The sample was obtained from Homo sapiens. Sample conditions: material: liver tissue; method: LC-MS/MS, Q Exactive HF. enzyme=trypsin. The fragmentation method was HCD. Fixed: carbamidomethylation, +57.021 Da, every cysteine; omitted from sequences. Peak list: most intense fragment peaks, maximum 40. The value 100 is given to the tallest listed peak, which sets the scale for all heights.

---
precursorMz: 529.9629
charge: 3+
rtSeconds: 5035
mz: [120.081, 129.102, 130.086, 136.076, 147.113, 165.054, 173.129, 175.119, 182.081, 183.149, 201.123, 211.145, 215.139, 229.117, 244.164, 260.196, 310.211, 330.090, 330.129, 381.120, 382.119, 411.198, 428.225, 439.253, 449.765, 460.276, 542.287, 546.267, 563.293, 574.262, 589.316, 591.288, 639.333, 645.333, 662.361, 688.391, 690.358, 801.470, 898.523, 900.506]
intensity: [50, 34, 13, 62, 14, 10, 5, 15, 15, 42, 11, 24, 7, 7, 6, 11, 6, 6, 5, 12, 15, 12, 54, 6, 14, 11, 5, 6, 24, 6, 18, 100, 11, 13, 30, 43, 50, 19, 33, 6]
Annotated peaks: 147.113 (y1) | 260.196 (y2) | 460.276 (y4) | 589.316 (y5) | 688.391 (y6) | 801.470 (y7) | 898.523 (y8) | 449.765 (y8 2+) | 428.225 (b3) | 591.288 (b4) | 690.358 (b5) | 129.102 (y1-H2O) | 130.086 (y1-NH3) | 411.198 (b3-NH3) | 574.262 (b4-NH3) | 563.293 (a4) | 662.361 (a5) | 183.149 (internal PL-CO) | 201.123 (internal VE-CO) | 211.145 (internal PL) | 229.117 (internal VE) | 310.211 (internal VPL) | 330.129 (internal EEA) | 439.253 (internal PLVE) | 639.333 (internal PLVEEA) | 136.076 (imm(Y))
Likeliest peptide: [Carbamyl]-RVEYVPLVEEALK, almost certain, 99%
Molecular formula: C72H118N18O22; Calculated mass: 1586.8668 Da; Error: +0.0 ppm; Cleavages seen: 9 of 12; From protein: Acyl-CoA synthetase short-chain family member 3, mitochondrial (ACSS3, Q9H6R3); Protein positions: 231-243; Species: Homo sapiens; Precursor neutral mass: 1586.867 Da